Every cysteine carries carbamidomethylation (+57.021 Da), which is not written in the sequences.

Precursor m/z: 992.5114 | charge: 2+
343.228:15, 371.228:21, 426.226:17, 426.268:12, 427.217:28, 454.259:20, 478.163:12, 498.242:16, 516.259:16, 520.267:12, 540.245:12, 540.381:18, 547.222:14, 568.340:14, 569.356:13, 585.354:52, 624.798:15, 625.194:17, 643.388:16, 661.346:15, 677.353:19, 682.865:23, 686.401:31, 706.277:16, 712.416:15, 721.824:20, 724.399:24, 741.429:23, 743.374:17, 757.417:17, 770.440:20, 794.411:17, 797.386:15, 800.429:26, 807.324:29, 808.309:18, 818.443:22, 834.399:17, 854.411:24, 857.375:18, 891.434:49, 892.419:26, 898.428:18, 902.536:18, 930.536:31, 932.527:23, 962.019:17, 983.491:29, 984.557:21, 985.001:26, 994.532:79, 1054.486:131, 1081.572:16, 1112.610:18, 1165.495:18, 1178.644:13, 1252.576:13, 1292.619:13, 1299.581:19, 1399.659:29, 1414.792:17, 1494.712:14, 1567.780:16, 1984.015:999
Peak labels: {"343.228": "a3", "371.228": "b3", "454.259": "b4-H2O", "568.340": "b5-NH3", "585.354": "b5", "686.401": "b6", "800.429": "b7-NH3", "834.399": "b14^2", "854.411": "b15-NH3^2", "891.434": "y8", "902.536": "a8", "930.536": "b8", "983.491": "precursor-H2O^2", "1054.486": "y9", "1399.659": "y12", "1494.712": "y13-H2O", "1984.015": "precursor"}
Proposed sequence: KIETITMIYDCEGLGLK - strong, 90%
Theoretical neutral mass: 1983.0057 Da
Mass error: +1.3 ppm
Organism: Mus musculus
Precursor neutral mass: 1983.008 Da
Order taken from the database: K1-E3, T4-I5, M7-I8, D10-L14, G15-K17

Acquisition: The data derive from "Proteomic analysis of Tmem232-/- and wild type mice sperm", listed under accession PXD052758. Species of origin: Mus musculus. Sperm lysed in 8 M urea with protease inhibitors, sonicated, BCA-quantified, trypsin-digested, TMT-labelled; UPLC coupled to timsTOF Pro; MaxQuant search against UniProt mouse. Sample details: material: sperm from caudal epididymis; time: 8 weeks old; multiplexed genotypes: Tmem232 knockout and wild type. The protease here was trypsin. Measured on timsTOF Pro. Processing: isotope clusters collapsed and converted to charge 1; other peaks left as measured.